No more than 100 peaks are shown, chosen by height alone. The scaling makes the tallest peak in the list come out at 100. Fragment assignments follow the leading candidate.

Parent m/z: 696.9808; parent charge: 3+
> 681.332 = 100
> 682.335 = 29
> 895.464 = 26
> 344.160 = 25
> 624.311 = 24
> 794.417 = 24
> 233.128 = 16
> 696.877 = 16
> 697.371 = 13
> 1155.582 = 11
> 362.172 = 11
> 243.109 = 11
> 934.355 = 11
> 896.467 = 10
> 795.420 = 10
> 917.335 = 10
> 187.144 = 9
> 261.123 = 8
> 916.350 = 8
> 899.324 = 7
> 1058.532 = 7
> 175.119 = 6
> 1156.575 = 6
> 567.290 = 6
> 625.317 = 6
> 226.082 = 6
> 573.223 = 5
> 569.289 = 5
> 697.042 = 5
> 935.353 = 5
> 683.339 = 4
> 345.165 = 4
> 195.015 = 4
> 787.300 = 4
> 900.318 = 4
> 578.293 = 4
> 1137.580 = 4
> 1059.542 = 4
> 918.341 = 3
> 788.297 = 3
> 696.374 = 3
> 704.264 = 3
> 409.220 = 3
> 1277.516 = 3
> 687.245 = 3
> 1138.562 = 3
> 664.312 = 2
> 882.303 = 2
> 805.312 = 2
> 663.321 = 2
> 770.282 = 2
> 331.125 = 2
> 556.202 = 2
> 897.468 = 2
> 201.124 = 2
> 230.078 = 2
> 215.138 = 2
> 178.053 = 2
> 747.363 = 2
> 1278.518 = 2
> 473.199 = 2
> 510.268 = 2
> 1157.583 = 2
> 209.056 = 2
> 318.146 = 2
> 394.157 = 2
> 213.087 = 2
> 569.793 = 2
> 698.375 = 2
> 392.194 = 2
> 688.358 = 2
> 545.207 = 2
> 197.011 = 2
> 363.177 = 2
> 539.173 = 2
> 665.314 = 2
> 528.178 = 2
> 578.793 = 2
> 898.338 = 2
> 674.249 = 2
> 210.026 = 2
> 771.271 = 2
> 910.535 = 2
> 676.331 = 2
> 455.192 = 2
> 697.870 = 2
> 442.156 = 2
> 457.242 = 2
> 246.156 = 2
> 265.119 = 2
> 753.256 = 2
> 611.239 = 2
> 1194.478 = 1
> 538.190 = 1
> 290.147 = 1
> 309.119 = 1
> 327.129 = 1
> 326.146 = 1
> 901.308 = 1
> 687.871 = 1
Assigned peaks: 175.12 (y1); 187.14 (internal-TI-CO); 215.14 (internal-TI); 226.08 (b2-NH3); 230.08 (internal-ND); 233.13 (internal-PY-CO); 243.11 (b2); 246.16 (y2); 261.12 (internal-PY); 265.12 (internal-YT); 326.15 (b3-H2O); 327.13 (b3-NH3); 331.13 (internal-TND); 344.16 (b3); 345.17 (b3 13C); 362.17 (internal-PYT); 363.18 (internal-PYT 13C); 392.19 (y3-NH3); 409.22 (y3); 510.27 (y4); 556.20 (b5-NH3); 567.29 (y5); 569.29 (y11-H2O 2+); 569.79 (y11-H2O 2+ 13C); 573.22 (b5); 578.29 (y11 2+); 578.79 (y11 2+ 13C); 624.31 (y6); 625.32 (y6 13C); 663.32 (y7-H2O); 664.31 (y7-NH3); 665.31 (y7-NH3 13C); 681.33 (y7); 682.34 (y7 13C); 683.34 (y7 13C2); 687.25 (b6-NH3); 704.26 (b6); 787.30 (b7-H2O); 788.30 (b7-H2O 13C); 794.42 (y8); 795.42 (y8 13C); 805.31 (b7); 895.46 (y9); 896.47 (y9 13C); 897.47 (y9 13C2); 916.35 (b8-H2O); 917.34 (b8-NH3); 918.34 (b8-NH3 13C); 934.36 (b8); 935.35 (b8 13C); 1058.53 (y10); 1059.54 (y10 13C); 1137.58 (y11-H2O); 1138.56 (y11-NH3); 1155.58 (y11); 1156.58 (y11 13C); 1157.58 (y11 13C2); 1194.48 (b10); 1277.52 (b11-H2O); 1278.52 (b11-H2O 13C)
Putative peptide: NQTNDMTEPYTIGGGTYAR (99%)
Mods: none
Formula: C87H133N25O33S
Theoretical neutral mass: 2087.9218 Da
Precursor error: -0.6 ppm
Bonds covered: 16 of 18
From protein: Putative dipeptidase SAV1751 (SAV1751, Q7A2R1)
Location: 402-420
Organism: Staphylococcus aureus
Neutral mass: 2087.921 Da
Order not fixed by the main ion series: N1-Q2, N4-D5

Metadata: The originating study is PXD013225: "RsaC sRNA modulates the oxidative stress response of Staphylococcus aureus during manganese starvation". The sample originates from Staphylococcus aureus. Sample conditions: material: cytoplasmic proteins; method: label-free nanoLC-MS/MS. The digestion used trypsin.